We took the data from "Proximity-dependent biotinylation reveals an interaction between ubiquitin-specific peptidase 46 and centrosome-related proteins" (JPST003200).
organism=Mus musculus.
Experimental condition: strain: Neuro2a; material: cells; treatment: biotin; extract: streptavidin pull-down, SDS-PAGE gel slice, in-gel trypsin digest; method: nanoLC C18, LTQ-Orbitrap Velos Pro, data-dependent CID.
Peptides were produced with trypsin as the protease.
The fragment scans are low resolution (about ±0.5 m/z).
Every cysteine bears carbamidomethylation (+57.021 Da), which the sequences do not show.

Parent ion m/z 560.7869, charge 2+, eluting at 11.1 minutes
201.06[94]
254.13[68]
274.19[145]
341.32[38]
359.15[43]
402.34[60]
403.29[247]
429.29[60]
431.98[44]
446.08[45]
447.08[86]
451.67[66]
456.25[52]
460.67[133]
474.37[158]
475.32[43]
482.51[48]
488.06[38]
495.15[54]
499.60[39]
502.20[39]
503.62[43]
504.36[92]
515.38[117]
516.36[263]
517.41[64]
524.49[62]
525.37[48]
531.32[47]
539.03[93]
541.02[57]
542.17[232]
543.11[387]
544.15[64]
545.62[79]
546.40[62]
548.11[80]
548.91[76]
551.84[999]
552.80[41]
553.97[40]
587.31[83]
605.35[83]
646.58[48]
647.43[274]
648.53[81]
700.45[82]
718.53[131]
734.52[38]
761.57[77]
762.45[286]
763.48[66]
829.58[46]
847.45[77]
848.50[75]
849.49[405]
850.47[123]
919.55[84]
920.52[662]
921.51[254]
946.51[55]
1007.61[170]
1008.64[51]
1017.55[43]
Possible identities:
1. LSASDMLQ(deam)VR, 99%
Modified residues: deamidation on Q8; Monoisotopic mass: 1119.5594 Da; Precursor mass error: -0.1 ppm; Explained intensity: 67%; Protein's organism: Mus musculus
Assignments: b2 (201.06); b3-H2O (254.13); y2 (274.19); b4-H2O (341.32); b4 (359.15); y3 (403.29); b5-H2O (456.25); b5 (474.37); b5 M+1 (475.32); y9^2 (504.36); y4 (516.36); y4 M+1 (517.41); prec-H2O^2 (551.84); b6-H2O (587.31); b6 (605.35); y5 (647.43); y5 M+1 (648.53); b7-H2O (700.45); b7 (718.53); y6 (762.45); y6 M+1 (763.48); b8-H2O (829.58); b8 (847.45); y7 (849.49); y7 M+1 (850.47); y8 (920.52); y8 M+1 (921.51); b9 (946.51); y9 (1007.61); y9 M+1 (1008.64)